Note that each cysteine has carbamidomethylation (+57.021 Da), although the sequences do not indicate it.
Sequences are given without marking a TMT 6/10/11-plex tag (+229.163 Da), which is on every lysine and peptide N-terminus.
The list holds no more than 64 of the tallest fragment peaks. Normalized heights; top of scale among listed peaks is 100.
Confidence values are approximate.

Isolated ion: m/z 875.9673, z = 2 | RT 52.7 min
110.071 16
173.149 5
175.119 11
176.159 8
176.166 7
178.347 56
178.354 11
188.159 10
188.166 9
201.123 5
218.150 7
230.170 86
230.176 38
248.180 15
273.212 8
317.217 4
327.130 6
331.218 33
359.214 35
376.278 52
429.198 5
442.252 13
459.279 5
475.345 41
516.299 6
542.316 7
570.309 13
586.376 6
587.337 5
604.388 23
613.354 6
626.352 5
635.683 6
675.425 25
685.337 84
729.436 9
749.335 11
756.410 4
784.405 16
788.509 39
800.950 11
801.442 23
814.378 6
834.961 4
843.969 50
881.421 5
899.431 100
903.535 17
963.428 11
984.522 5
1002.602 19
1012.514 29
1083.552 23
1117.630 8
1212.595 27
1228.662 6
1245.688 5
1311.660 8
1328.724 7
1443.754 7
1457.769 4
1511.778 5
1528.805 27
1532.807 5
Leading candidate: EM(ox)QDVDLAEVK
Assignment confidence: secure
Other contenders: none in contention
Modified residues: oxidation on M2
Chemical formula: C69[13C]8H129N15[15N]2O26S
Explained intensity: 68%
Cleavages seen: 10 of 10
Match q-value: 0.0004
Measured neutral mass: 1749.920 Da
Fragment annotation:
230.170	whole tag
331.218	a1
359.214	b1
376.278	y1
429.198	internal DLAE
442.252	b2-CH4SO
475.345	y2
570.309	b3-CH4SO
586.376	y3-H2O
604.388	y3
675.425	y4
685.337	b4-CH4SO
749.335	b4
784.405	b5-CH4SO
788.509	y5
843.969	p-CH4SO++
899.431	b6-CH4SO
903.535	y6
963.428	b6
1002.602	y7
1012.514	b7-CH4SO
1083.552	b8-CH4SO
1117.630	y8
1212.595	b9-CH4SO
1228.662	y9-NH3
1245.688	y9
1311.660	b10-CH4SO
1328.724	y10-CH4SO

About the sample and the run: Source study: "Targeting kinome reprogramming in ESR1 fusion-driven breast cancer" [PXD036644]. Organisms in this study: Homo sapiens and Mus musculus. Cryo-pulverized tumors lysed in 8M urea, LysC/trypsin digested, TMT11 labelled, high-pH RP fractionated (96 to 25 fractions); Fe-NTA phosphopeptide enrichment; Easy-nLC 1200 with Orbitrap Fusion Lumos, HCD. Recorded for this sample: material: patient-derived xenograft tumor; clinical group: ER-positive breast cancer; fraction: 05. The digestion used trypsin. Fragmentation type: HCD.